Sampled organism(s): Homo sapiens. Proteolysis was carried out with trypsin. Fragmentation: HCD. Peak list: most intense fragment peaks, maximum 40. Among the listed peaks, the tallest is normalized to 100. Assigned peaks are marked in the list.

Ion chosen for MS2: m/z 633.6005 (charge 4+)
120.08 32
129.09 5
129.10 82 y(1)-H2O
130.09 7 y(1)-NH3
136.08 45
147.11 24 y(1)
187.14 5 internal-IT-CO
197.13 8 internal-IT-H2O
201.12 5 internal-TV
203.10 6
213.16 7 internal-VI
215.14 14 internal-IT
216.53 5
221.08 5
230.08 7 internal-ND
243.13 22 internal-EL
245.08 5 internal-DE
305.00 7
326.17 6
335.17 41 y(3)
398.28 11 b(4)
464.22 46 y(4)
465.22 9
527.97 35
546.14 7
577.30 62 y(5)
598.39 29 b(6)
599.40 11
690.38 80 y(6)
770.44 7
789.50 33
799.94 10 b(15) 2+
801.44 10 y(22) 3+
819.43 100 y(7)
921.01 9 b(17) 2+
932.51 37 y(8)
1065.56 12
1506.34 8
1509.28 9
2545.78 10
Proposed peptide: KGVITVKDGKTLNDELEIIEGMK at M+1
Reliability: very likely, 90%
Modified residues: none | Elemental formula: C110H192N28O37S | Cleavages seen: 10 of 22 | Protein: 60 kDa heat shock protein, mitochondrial (HSPD1, P10809) | Species: Homo sapiens